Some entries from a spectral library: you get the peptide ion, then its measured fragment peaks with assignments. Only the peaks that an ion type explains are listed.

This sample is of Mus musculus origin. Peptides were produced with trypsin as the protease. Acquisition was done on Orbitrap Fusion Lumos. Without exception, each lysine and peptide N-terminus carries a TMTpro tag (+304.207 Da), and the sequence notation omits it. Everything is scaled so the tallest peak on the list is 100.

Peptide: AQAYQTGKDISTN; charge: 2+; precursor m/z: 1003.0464
305.214 47 tag ion
348.256 35 a1
376.251 94 b1
504.310 78 b2
547.351 15 a3
575.347 100 b3
706.404 18 internal-TGKD
710.414 17 a4
728.925 25 b8^2
738.411 69 b4
834.464 19 b10-17^2
866.467 55 b5
886.502 15 b11^2
967.518 22 b6
1024.543 15 b7
1038.573 20 y7
1139.621 24 y8
1250.656 18 y9-17
1267.683 20 y9
1430.749 14 y10
1571.868 77 b9
1684.953 23 b10
Conf.: confident, 99%

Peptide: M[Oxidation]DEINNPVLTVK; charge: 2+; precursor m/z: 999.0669
305.214 17 tag ion
451.320 100 y1
452.250 12 b1
503.279 28 b2-64
550.388 30 y2
567.277 13 b2
632.321 36 b3-64
651.436 73 y3
696.321 20 b3
745.406 31 b4-64
764.520 44 y4
809.401 17 b4
859.445 29 b5-64
923.442 13 b5
960.641 64 y6
973.490 59 b6-64
1037.489 41 b6
1070.545 13 b7-64
1169.613 21 b8-64
1233.610 11 b8
1282.690 12 b9-64
Conf.: confident, 99%